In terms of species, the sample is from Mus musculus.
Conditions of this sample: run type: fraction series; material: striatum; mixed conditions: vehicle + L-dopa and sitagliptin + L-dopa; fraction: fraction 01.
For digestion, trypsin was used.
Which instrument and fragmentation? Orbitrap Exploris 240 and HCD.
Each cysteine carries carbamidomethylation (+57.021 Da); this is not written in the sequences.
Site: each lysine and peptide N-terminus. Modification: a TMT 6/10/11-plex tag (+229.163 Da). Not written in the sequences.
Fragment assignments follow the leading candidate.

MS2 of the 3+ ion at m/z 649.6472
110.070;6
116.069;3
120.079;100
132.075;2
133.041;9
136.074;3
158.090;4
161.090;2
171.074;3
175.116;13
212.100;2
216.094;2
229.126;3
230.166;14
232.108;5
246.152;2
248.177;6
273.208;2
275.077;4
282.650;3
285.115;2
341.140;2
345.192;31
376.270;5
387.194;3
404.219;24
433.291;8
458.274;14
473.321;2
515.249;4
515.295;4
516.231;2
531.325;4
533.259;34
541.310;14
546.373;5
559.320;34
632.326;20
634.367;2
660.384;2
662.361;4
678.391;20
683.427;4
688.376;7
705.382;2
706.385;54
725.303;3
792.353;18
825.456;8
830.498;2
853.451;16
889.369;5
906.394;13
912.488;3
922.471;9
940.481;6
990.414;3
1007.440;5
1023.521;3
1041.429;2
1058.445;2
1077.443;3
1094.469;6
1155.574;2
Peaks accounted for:
175.116  y1
246.152  y2
404.219  y4
533.259  y5
632.326  y6
792.353  y7
906.394  y8
1007.440  y9
1094.469  y10
345.192  b1
458.274  b2
559.320  b3
706.385  b4
853.451  b5
940.481  b6
1155.574  b8
158.090  y1-NH3
229.126  y2-NH3
387.194  y4-NH3
515.249  y5-H2O
516.231  y5-NH3
889.369  y8-NH3
990.414  y9-NH3
1077.443  y10-NH3
541.310  b3-H2O
688.376  b4-H2O
922.471  b6-H2O
1023.521  b7-H2O
531.325  a3
678.391  a4
825.456  a5
912.488  a6
216.094  int(TN)
275.077  int(NC)
120.079  imm F
133.041  imm C(cam)
230.166  intact tag
Rank 1: N(deam)ITFFSTNCVEGTAR - high
Mods: deamidation on N1
Molecular formula: C81[13C]4H132N21[15N]O28S
Theoretical neutral mass: 1945.9407 Da
Precursor mass error: -10.7 ppm
Share of listed intensity explained: 85%
Bond coverage: 13 of 14
Organism: Mus musculus